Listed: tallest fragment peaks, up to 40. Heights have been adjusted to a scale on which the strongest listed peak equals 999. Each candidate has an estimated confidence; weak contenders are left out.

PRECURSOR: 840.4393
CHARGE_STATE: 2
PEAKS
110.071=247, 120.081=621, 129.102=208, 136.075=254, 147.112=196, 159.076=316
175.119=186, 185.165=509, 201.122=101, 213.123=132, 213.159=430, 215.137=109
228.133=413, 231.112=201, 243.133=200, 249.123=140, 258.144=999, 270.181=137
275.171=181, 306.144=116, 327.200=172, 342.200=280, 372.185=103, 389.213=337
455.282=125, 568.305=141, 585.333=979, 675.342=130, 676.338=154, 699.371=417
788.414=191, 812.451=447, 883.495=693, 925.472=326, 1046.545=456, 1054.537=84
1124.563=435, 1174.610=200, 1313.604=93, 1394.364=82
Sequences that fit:
1. TGVFTGAYAINPVNGAK	near certain, 99%
Modifications: none
Intensity explained: 57%
Bond coverage: 9 of 16
Neutral mass: 1678.864 Da
Marked peaks:
120.081 → imm F
129.102 → y1-H2O
136.075 → imm Y
147.112 → y1
159.076 → b2
201.122 → y2-NH3
228.133 → internal IN
231.112 → internal FT-H2O
249.123 → internal FT
258.144 → b3
275.171 → y3
306.144 → internal FTG
372.185 → y4-NH3
389.213 → y4
568.305 → y6-NH3
585.333 → y6
699.371 → y7
883.495 → y9
1174.610 → y12

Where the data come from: Digestion of the proteins employed trypsin. Instrument used: Q Exactive. Peaks come from MaxQuant's processed lists, in which most multiply charged fragments are given as 1+.